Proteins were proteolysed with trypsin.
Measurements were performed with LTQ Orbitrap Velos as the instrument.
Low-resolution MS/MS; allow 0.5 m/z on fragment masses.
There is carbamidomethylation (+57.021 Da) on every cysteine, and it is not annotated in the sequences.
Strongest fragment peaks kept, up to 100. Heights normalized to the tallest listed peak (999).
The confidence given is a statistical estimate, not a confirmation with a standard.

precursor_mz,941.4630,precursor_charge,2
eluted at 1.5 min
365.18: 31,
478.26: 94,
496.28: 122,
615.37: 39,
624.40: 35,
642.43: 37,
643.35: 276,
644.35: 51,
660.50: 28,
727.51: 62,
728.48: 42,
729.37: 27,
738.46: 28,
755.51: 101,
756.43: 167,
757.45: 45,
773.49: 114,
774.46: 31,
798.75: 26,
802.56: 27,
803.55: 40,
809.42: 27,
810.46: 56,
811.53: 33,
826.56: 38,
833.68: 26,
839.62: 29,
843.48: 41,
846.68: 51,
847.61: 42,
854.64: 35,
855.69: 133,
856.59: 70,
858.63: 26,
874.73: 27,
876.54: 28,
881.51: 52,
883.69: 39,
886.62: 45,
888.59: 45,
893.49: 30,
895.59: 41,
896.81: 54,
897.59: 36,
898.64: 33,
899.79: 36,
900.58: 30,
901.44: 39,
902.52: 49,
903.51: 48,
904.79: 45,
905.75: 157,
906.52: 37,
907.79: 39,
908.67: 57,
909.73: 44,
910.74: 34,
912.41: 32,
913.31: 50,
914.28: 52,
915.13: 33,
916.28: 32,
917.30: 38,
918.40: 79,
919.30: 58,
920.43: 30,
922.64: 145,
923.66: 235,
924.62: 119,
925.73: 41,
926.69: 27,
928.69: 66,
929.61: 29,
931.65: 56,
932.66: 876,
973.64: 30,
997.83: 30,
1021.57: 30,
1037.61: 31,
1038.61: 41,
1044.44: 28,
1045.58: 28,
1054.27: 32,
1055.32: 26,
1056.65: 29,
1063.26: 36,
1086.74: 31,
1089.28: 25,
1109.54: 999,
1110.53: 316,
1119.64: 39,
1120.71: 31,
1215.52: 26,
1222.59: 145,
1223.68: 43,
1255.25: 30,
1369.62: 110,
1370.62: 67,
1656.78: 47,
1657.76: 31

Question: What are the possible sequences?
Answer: QPSSLFIPMAWQSFSR - 0.99

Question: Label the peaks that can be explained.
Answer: 624.40 y5 | 810.46 y6 | 881.51 y7 | 1109.54 y9 | 1222.59 y10 | 1369.62 y11 | 1656.78 y14 | 660.50 b6 | 773.49 b7 | 478.26 y4-H2O | 642.43 b6-H2O | 643.35 b6-NH3 | 755.51 b7-H2O | 756.43 b7-NH3 | 496.28 y4 or b5-NH3 | 932.66 parent-H2O 2+ | 644.35 b6-NH3 isotope | 757.45 b7-NH3 isotope | 774.46 b7 isotope | 811.53 y6 isotope | 1110.53 y9 isotope | 1223.68 y10 isotope | 1370.62 y11 isotope | 1657.76 y14 isotope

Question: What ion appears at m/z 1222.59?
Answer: m/z 1222.59 is y10: the last 10 residues (IPMAWQSFSR), charge 1+.

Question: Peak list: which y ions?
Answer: y5, y6, y7, y9, y10, y11 and y14.

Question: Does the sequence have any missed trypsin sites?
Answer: No site was missed.